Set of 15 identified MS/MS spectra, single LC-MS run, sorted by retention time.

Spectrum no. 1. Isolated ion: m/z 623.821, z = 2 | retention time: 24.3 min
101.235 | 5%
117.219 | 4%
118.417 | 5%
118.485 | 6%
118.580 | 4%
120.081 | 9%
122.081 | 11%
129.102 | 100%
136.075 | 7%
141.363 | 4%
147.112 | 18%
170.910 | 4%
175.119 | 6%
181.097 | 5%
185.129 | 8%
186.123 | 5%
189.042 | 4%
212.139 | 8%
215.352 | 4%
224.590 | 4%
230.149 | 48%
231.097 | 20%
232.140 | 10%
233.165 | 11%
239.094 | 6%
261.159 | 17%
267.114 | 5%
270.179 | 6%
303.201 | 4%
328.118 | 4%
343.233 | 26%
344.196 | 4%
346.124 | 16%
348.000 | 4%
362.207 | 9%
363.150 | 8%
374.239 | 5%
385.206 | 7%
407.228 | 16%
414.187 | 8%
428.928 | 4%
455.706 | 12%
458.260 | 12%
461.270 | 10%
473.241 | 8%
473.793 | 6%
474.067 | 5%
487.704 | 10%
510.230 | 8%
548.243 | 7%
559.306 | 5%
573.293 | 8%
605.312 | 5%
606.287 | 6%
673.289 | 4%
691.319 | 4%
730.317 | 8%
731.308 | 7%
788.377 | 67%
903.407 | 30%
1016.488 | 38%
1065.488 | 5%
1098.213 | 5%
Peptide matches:
* TKIDPDDSAGVK isolated at M+1 (99%)
Matched intensity: 51%
Assigned peaks: y1-18 (129.102) | y1 (147.112) | b2-18 (212.139) | b2 (230.149) | y3 (303.201) | b3 (343.233) | y4 (374.239) | b4 (458.260) | y5 (461.270) | y7 (691.319) | y8 (788.377) | y9 (903.407) | y10 (1016.488)

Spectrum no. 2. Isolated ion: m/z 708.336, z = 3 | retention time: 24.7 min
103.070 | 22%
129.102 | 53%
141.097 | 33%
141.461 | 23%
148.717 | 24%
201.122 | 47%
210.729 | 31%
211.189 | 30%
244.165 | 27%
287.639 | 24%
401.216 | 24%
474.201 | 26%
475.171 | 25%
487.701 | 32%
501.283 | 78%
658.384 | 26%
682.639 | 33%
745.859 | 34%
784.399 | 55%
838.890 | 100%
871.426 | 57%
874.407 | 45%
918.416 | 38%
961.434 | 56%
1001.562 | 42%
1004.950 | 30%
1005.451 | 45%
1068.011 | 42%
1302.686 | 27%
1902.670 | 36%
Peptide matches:
* LSSSAGETSSDTKSPSAQPER isolated at M+1 (90%)
Matched intensity: 42%
Assigned peaks: b2 (201.122) | y3 (401.216) | y14(2+) (745.859) | y7 (784.399) | y16(2+) (838.890) | y8 (871.426) | y17(2+) (874.407) | y19(2+) (961.434) | y20(2+) (1004.950) | y20(2+) iso1 (1005.451)

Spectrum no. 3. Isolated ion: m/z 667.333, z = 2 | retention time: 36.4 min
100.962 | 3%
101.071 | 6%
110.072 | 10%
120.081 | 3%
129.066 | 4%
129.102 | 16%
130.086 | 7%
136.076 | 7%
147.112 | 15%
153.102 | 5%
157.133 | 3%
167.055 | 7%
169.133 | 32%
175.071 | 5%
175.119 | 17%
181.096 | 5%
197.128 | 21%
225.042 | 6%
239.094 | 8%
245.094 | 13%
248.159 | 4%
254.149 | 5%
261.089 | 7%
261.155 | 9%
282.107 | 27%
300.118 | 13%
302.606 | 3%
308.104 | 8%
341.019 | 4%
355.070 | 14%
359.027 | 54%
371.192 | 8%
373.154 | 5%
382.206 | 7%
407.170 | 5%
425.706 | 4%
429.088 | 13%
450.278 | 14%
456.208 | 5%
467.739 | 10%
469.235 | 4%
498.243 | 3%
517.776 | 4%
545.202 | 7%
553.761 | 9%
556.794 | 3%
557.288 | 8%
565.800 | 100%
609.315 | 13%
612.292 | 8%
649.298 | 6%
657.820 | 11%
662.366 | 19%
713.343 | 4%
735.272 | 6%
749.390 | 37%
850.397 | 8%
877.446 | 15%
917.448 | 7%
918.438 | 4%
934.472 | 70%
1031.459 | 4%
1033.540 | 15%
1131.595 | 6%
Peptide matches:
* DSPVGQSPDFKR isolated at M+1 (99%)
Matched intensity: 60%
Assigned peaks: immonium Q (101.071) | immonium F (120.081) | internal PV-28 (169.133) | a2 (175.071) | y1 (175.119) | internal PV (197.128) | internal PVG (254.149) | b3-18 (282.107) | b3 (300.118) | internal PVGQ (382.206) | y3 (450.278) | b5 (456.208) | y8(2+) (467.739) | internal PVGQS (469.235) | y10-18(2+) (556.794) | y10-17(2+) (557.288) | y10(2+) (565.800) | y11(2+) (609.315) | precursor-18(2+) (657.820) | y5 (662.366) | y6 (749.390) | y7 (877.446) | y8-17 (917.448) | y8 (934.472) | y9 (1033.540)

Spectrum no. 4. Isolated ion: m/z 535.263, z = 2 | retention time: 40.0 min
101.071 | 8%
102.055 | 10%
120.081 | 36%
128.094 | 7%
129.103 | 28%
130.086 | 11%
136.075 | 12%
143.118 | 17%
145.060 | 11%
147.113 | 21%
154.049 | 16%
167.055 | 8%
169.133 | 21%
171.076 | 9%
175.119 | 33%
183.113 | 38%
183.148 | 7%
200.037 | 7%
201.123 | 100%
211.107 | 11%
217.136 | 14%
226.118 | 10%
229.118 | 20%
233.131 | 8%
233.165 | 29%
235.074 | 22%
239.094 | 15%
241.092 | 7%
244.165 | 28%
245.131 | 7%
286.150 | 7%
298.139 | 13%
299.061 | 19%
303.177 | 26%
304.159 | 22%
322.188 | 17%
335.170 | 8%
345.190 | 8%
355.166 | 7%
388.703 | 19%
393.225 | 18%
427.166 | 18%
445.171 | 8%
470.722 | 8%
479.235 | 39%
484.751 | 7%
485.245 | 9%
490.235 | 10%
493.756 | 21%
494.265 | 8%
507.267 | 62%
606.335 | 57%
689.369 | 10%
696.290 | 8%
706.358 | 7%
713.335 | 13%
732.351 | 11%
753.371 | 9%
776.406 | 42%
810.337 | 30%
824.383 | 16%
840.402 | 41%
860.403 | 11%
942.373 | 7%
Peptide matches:
* EVSM[+15.9949]VNAFR isolated at M+1 (99%)
Matched intensity: 41%
Assigned peaks: a1 (102.055) | immonium F (120.081) | y1 (175.119) | a2 (201.123) | b2-18 (211.107) | b2 (229.118) | b3-18 (298.139) | y2 (322.188) | y3 (393.225) | b4-18 (445.171) | y4 (507.267) | y5 (606.335) | y6-64 (689.369) | y6 (753.371) | y7-64 (776.406) | y7 (840.402)

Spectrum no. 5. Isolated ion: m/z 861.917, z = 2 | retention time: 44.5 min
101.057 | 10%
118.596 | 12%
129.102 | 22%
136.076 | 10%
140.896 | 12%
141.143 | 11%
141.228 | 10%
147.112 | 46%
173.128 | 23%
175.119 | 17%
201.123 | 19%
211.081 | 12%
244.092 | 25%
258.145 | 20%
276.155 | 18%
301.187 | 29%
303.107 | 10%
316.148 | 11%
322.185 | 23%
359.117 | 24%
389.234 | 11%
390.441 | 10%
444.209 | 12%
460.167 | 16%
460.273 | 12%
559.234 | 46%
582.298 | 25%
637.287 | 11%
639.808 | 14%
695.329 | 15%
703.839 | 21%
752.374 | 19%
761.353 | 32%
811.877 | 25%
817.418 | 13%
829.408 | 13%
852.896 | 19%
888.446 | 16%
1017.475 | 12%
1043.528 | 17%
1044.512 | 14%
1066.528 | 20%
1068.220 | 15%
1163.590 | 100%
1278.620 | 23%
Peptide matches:
* VTDQDPEGKYEALEK isolated at M+1 (99%)
Matched intensity: 70%
Assigned peaks: y1-18 (129.102) | immonium Y (136.076) | y1 (147.112) | a2 (173.128) | b2 (201.123) | internal DQ (244.092) | y2-18 (258.145) | y2 (276.155) | b3 (316.148) | internal DQD (359.117) | y3 (389.234) | b4 (444.209) | internal TDQD (460.167) | y4 (460.273) | b5 (559.234) | y10(2+) (582.298) | y11(2+) (639.808) | y12-17(2+) (695.329) | y12(2+) (703.839) | y6 (752.374) | y13(2+) (761.353) | y14(2+) (811.877) | precursor-17(2+) (852.896) | y9 (1066.528) | y10 (1163.590) | y11 (1278.620)

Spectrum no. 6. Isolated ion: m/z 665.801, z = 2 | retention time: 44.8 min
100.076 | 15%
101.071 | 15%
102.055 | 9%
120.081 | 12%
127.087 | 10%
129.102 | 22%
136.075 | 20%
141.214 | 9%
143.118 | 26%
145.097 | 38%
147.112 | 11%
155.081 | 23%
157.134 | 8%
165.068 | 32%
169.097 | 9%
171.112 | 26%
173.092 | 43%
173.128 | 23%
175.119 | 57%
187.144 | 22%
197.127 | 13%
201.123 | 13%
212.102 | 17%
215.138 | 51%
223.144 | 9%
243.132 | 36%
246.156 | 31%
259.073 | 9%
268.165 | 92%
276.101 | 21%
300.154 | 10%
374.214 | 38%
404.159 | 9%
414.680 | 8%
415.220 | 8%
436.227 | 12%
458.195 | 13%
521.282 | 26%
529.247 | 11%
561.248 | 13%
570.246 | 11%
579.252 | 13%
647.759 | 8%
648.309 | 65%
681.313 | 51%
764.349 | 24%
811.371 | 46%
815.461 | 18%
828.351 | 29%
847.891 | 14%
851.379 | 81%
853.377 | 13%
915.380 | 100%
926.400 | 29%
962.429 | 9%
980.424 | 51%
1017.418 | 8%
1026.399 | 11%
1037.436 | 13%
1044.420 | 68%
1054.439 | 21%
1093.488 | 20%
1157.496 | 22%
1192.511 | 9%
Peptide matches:
* ATLESM[+15.9949]C[+57.0215]FQAR isolated at M+1 (99%)
Matched intensity: 62%
Assigned peaks: immonium Q (101.071) | immonium E (102.055) | immonium F (120.081) | a2 (145.097) | b2-18 (155.081) | b2 (173.092) | y1 (175.119) | internal TL-28 (187.144) | internal TL-18 (197.127) | internal TL (215.138) | internal LE (243.132) | y2 (246.156) | b3-18 (268.165) | y3 (374.214) | y6(2+) (414.680) | b4 (415.220) | y7(2+) (458.195) | y4 (521.282) | y9-18(2+) (570.246) | y9(2+) (579.252) | y5 (681.313) | y6-64 (764.349) | y6 (828.351) | y7-64 (851.379) | y7 (915.380) | y8-64 (980.424) | y8-18 (1026.399) | y8 (1044.420) | y9 (1157.496)

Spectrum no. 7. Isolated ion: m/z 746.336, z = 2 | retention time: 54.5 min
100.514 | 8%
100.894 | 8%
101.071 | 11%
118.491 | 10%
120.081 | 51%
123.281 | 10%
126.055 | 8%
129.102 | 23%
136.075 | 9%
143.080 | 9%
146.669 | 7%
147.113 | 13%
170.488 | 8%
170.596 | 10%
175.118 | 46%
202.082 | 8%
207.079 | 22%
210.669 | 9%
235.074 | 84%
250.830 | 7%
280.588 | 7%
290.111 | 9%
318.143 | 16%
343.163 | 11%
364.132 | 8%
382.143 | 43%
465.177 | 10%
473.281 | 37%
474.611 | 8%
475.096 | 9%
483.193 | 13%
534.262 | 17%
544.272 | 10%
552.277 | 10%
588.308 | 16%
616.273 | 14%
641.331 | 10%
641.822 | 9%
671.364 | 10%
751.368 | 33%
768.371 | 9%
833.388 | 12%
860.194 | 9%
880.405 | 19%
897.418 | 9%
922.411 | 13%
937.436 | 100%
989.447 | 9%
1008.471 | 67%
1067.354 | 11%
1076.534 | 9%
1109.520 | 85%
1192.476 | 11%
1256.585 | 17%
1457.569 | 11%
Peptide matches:
* M[+15.9949]SFTAGEYDAQVR isolated at M+1 (99%)
Matched intensity: 65%
Assigned peaks: immonium Q (101.071) | immonium F (120.081) | immonium Y (136.075) | y1 (175.118) | a2 (207.079) | b2 (235.074) | b3-64 (318.143) | b3-18 (364.132) | b3 (382.143) | b4-18 (465.177) | y4 (473.281) | b4 (483.193) | y5 (588.308) | y6 (751.368) | y7 (880.405) | y8 (937.436) | y9 (1008.471) | y10 (1109.520) | y11 (1256.585)

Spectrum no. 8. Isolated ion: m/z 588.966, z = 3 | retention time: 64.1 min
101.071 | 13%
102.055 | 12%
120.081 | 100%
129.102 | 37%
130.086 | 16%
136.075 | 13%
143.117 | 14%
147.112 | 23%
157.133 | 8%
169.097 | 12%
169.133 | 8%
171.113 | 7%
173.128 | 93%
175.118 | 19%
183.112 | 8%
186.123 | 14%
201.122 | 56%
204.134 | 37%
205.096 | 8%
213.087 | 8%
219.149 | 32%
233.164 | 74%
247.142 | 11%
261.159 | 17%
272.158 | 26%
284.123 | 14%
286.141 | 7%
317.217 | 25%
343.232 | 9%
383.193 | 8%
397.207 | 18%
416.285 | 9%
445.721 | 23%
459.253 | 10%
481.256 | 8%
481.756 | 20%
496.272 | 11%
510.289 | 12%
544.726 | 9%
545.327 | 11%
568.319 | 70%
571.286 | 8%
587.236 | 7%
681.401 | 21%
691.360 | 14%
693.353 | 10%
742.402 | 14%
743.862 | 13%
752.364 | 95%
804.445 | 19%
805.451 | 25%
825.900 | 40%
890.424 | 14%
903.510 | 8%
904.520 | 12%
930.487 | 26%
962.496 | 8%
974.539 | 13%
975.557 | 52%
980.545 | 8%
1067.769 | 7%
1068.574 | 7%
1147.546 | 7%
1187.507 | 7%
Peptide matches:
* IFGGGGKDDGDTVEVLGK isolated at M+1 (99%)
Matched intensity: 39%
Assigned peaks: immonium E (102.055) | immonium F (120.081) | y1-18 (129.102) | y1-17 (130.086) | y1 (147.112) | y2-18 (186.123) | y2 (204.134) | a2 (233.164) | b2 (261.159) | y3 (317.217) | y4 (416.285) | y9(2+) (459.253) | y5 (545.327) | y16(2+) (752.364) | y17(2+) (825.900) | y11 (1147.546)

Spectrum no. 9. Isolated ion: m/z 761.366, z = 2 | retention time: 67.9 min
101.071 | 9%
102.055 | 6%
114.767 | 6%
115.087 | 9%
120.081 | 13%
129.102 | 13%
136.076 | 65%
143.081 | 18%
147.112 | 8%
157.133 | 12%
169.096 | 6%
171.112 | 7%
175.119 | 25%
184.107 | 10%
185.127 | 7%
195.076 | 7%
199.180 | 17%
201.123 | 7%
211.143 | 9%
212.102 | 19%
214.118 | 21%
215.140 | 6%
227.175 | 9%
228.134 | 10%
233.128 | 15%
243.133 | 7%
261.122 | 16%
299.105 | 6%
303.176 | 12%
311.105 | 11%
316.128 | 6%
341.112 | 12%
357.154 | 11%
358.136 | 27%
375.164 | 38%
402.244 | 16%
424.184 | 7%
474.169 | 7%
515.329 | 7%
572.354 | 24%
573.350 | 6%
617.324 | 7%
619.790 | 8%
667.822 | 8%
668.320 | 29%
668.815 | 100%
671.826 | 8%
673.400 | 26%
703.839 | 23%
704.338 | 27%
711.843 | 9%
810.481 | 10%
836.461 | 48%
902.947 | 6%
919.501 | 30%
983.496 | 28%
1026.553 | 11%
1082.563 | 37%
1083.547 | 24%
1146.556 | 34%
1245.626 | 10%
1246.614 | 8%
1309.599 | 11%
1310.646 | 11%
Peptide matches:
* NPYYM[+15.9949]YTGIVQR isolated at M+1 (99%)
Matched intensity: 57%
Assigned peaks: immonium Q (101.071) | immonium Y (136.076) | internal GI (171.112) | y1 (175.119) | a2 (184.107) | b2-17 (195.076) | b2 (212.102) | internal VQ (228.134) | internal PY-28 (233.128) | internal PY (261.122) | y2 (303.176) | internal YM[+15.9949] (311.105) | b3-18 (357.154) | b3-17 (358.136) | b3 (375.164) | y3 (402.244) | internal PYY (424.184) | internal YYM[+15.9949] (474.169) | y4 (515.329) | y5 (572.354) | y6 (673.400) | y11(2+) (703.839) | y11(2+) iso1 (704.338) | y7 (836.461) | y8-64 (919.501) | y8 (983.496) | y9-64 (1082.563) | y9 (1146.556) | y10-64 (1245.626)

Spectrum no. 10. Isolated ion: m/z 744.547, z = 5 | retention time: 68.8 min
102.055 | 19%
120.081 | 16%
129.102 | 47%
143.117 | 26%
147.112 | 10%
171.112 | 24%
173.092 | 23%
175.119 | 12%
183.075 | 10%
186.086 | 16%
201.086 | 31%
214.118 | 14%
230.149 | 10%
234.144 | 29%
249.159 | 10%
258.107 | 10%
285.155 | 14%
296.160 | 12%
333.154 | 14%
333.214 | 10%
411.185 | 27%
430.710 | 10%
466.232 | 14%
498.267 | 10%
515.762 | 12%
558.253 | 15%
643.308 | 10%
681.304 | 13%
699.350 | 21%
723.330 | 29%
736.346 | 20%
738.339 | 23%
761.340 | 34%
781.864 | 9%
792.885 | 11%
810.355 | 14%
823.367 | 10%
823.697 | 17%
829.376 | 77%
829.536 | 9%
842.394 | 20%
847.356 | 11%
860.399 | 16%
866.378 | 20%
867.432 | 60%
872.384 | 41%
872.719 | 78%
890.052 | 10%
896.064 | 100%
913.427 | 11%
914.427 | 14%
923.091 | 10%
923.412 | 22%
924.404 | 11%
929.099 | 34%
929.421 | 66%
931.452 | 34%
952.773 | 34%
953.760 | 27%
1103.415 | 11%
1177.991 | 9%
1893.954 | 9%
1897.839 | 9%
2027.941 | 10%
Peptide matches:
* EALDFANVAVAEGTDDRENDGEATETKPNGEHVSK isolated at M+3 (85%)
Matched intensity: 70%
Assigned peaks: a1 (102.055) | immonium F (120.081) | y1-18 (129.102) | internal VA-28 (143.117) | y1 (147.112) | internal VA (171.112) | a2 (173.092) | b2-18 (183.075) | internal AN (186.086) | b2 (201.086) | internal NV (214.118) | internal TK (230.149) | y2 (234.144) | internal AEG (258.107) | internal ANV (285.155) | b3-18 (296.160) | internal FAN (333.154) | y3 (333.214) | b4-18 (411.185) | y9(2+) (498.267) | b5-18 (558.253) | y13(2+) (699.350) | y20(3+) (738.339) | b7 (761.340) | y22(3+) (810.355) | y23(3+) (829.376) | b8-18 (842.394) | y8 (867.432) | y24(3+) (872.384) | y24(3+) iso1 (872.719) | y25(3+) (896.064) | b9-18 (913.427) | b9-17 (914.427) | y26(3+) (929.099) | b9 (931.452) | y27(3+) (952.773)

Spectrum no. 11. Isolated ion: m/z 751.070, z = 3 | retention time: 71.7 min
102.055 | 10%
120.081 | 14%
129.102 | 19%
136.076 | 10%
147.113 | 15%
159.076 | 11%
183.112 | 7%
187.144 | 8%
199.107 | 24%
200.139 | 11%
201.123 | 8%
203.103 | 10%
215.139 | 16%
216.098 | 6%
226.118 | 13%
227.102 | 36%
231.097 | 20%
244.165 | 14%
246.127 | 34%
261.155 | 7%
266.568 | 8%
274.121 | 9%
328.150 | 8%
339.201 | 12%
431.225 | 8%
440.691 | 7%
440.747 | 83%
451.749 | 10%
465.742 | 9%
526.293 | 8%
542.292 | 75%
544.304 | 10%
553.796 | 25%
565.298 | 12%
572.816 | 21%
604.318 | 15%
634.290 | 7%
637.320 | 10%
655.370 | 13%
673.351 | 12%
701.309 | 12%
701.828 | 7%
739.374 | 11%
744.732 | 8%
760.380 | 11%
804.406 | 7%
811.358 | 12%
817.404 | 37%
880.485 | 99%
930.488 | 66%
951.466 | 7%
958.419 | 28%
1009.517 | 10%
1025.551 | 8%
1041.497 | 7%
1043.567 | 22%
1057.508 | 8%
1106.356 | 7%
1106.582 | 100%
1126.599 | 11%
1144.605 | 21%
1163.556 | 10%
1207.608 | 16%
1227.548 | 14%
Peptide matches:
* TGSGKLESGILTPEPQIPNSPK isolated at M+1 (99%)
Matched intensity: 74%
Assigned peaks: immonium E (102.055) | y1-18 (129.102) | y1 (147.113) | b2 (159.076) | internal LT-28 (187.144) | internal TP (199.107) | internal LT (215.139) | internal PQ (226.118) | internal PE (227.102) | y2 (244.165) | internal TPE (328.150) | internal PQI (339.201) | b5 (431.225) | y8(2+) (440.747) | b10(2+) (465.742) | b6-18 (526.293) | y5 (542.292) | b6 (544.304) | y10(2+) (553.796) | internal PEPQI (565.298) | b12(2+) (572.816) | y11(2+) (604.318) | y6 (655.370) | b7 (673.351) | precursor-18(3+) (744.732) | b8 (760.380) | b9 (817.404) | y8 (880.485) | b10 (930.488) | y9 (1009.517) | b11-18 (1025.551) | b11 (1043.567) | y10 (1106.582) | b12-18 (1126.599) | b12 (1144.605) | y11 (1207.608)

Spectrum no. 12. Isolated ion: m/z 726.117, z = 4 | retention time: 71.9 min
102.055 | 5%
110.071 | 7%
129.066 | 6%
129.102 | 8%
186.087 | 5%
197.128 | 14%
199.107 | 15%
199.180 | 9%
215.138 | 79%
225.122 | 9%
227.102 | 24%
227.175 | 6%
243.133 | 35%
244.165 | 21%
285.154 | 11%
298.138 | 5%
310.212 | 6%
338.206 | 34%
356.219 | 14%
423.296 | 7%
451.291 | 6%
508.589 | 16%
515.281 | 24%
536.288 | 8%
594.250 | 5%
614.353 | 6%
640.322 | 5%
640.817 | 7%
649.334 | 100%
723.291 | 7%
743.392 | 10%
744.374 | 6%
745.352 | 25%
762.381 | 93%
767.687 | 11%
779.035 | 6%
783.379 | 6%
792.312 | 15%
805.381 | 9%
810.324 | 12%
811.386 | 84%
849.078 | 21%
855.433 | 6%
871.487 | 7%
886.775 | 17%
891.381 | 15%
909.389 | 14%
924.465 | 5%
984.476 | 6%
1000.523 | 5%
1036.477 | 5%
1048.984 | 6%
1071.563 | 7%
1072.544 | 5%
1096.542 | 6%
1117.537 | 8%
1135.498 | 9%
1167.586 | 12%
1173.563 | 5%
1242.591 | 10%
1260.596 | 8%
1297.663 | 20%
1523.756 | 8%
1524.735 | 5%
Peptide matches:
* EILLPTHEEESVPEPEAEKEVPSSPK isolated at M+1 (99%)
Matched intensity: 81%
Assigned peaks: a1 (102.055) | immonium H (110.071) | y1-18 (129.102) | internal VP (197.128) | internal PT (199.107) | internal IL-28 (199.180) | a2 (215.138) | b2-18 (225.122) | internal PE (227.102) | internal IL (227.175) | b2 (243.133) | y2 (244.165) | internal PEA (298.138) | b3-18 (338.206) | b3 (356.219) | b4-18 (451.291) | y14(3+) (508.589) | y5 (515.281) | y10(2+) (536.288) | internal PTHEE (594.250) | y6 (614.353) | y12-18(2+) (640.322) | y12-17(2+) (640.817) | y12(2+) (649.334) | internal PTHEEE (723.291) | y7 (743.392) | y20(3+) (745.352) | y14(2+) (762.381) | y21(3+) (779.035) | y22(3+) (811.386) | y23(3+) (849.078) | y16(2+) (855.433) | y8 (871.487) | y24(3+) (886.775) | y25(3+) (924.465) | y18(2+) (984.476) | y9 (1000.523) | y19(2+) (1048.984) | y10 (1071.563) | b11-18 (1260.596) | y12 (1297.663) | y14 (1523.756)

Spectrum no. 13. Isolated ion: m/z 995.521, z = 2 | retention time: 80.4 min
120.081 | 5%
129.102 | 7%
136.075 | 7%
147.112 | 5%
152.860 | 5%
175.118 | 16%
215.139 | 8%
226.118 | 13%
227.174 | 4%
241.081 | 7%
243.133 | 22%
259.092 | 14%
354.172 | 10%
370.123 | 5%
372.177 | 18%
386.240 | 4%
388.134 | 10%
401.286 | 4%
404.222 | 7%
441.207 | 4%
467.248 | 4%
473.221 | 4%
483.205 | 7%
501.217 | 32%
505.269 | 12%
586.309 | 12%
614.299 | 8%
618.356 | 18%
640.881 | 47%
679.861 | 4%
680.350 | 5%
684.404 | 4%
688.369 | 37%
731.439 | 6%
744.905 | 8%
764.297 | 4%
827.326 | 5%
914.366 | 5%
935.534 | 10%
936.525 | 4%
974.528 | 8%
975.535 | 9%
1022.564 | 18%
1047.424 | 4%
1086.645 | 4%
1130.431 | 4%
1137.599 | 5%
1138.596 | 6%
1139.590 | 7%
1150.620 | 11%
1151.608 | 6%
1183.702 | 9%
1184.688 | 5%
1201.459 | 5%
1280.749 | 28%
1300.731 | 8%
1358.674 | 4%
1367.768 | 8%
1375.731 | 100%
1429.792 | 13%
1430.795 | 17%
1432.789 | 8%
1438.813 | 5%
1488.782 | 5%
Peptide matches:
* IEEELPQQSGFILTTQR isolated at M+1 (99%)
Matched intensity: 59%
Assigned peaks: immonium F (120.081) | y1 (175.118) | a2 (215.139) | internal PQ (226.118) | internal IL (227.174) | internal EE-18 (241.081) | b2 (243.133) | internal EE (259.092) | internal EEE-18 (370.123) | b3 (372.177) | internal EEE (388.134) | y3 (404.222) | internal PQQS (441.207) | a4 (473.221) | b4-18 (483.205) | b4 (501.217) | y4 (505.269) | a5 (586.309) | b5 (614.299) | y5 (618.356) | y12-17(2+) (679.861) | y12(2+) (688.369) | y6 (731.439) | y13(2+) (744.905) | y8 (935.534) | y9 (1022.564) | y10 (1150.620) | y12 (1375.731)

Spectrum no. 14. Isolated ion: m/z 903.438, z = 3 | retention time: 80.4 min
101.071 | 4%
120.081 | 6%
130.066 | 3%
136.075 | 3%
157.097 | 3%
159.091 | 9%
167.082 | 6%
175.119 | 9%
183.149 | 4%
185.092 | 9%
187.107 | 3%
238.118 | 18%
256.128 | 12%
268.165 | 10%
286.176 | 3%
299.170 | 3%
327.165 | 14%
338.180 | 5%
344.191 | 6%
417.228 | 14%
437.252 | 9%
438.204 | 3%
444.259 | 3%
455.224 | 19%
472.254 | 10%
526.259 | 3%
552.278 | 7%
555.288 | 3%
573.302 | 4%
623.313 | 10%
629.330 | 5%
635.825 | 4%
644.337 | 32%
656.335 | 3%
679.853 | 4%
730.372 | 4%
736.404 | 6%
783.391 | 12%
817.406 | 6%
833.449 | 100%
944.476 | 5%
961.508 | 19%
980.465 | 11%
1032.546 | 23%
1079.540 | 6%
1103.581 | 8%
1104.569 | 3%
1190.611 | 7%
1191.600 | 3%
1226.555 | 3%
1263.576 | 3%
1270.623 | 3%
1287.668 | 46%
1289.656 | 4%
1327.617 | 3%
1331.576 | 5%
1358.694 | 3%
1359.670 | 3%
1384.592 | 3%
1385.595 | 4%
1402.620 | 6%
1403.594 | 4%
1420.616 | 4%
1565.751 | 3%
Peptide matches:
* VSVWTTGNSSADGSAPSAAQPIADVYR isolated at M+1 (99%)
Matched intensity: 81%
Assigned peaks: immonium Q (101.071) | immonium Y (136.075) | internal PS-28 (157.097) | immonium W (159.091) | internal PS-18 (167.082) | y1 (175.119) | internal PS (185.092) | b2 (187.107) | internal SAP-18 (238.118) | internal SAP (256.128) | b3-18 (268.165) | b3 (286.176) | internal APSA (327.165) | y2 (338.180) | y7(2+) (417.228) | y3 (437.252) | a4 (444.259) | internal PSAAQ (455.224) | b4 (472.254) | y4 (552.278) | b5-18 (555.288) | b5 (573.302) | y5 (623.313) | y12-17(2+) (635.825) | y12(2+) (644.337) | b6-18 (656.335) | y13(2+) (679.853) | y6 (736.404) | y7 (833.449) | y8-17 (944.476) | y8 (961.508) | y9 (1032.546) | y10 (1103.581) | y11 (1190.611) | y12 (1287.668) | b14-18 (1331.576) | y13 (1358.694) | b15-18 (1402.620) | b15-17 (1403.594) | b15 (1420.616)

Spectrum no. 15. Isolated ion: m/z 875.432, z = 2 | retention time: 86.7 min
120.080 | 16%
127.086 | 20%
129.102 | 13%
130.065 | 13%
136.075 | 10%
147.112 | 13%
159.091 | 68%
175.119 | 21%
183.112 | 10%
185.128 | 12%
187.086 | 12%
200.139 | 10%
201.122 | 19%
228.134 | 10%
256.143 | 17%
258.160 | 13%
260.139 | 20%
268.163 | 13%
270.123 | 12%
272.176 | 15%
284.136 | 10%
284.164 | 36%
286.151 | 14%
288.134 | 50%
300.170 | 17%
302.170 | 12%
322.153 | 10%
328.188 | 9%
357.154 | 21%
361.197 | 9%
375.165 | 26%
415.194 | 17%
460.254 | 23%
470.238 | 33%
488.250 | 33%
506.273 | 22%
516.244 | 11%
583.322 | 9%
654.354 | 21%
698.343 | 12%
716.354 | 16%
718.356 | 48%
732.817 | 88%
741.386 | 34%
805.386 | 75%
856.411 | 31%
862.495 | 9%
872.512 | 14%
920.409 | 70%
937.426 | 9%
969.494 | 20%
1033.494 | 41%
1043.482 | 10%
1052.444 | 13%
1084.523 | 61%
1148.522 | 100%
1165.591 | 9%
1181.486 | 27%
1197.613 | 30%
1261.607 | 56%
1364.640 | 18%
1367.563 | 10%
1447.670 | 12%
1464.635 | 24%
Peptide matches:
* ISTWLDLDSPDALM[+15.9949]R isolated at M+1 (99%)
Matched intensity: 72%
Assigned peaks: immonium W (159.091) | y1 (175.119) | b2-18 (183.112) | internal AL (185.128) | b2 (201.122) | internal TW-28 (260.139) | internal TW-18 (270.123) | internal WL-28 (272.176) | b3-18 (284.164) | internal TW (288.134) | internal WL (300.170) | b3 (302.170) | y2 (322.153) | internal STW-18 (357.154) | internal STW (375.165) | internal WLD (415.194) | a4 (460.254) | b4-18 (470.238) | b4 (488.250) | y4 (506.273) | internal TWLD (516.244) | b5-18 (583.322) | y6-64 (654.354) | b6-18 (698.343) | b6 (716.354) | y6 (718.356) | y7-64 (741.386) | y7 (805.386) | y8-64 (856.411) | y8 (920.409) | y9-64 (969.494) | y9 (1033.494) | y10-64 (1084.523) | y10 (1148.522) | y11-64 (1197.613) | y11 (1261.607) | y12 (1447.670)

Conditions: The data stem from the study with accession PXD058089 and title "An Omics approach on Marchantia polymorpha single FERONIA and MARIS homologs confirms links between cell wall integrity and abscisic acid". Species of origin: Marchantia polymorpha. Sample details: run type: fraction series; material: thallus with rhizoids; pooled conditions: Tak-1, Tak-2, Mpfer-1, Mpmri-1; extract: strong cation exchange fractionation; fraction: SCX fraction 6. Proteolytic enzyme: trypsin. Acquisition details: instrument Q Exactive Plus, fragmentation HCD.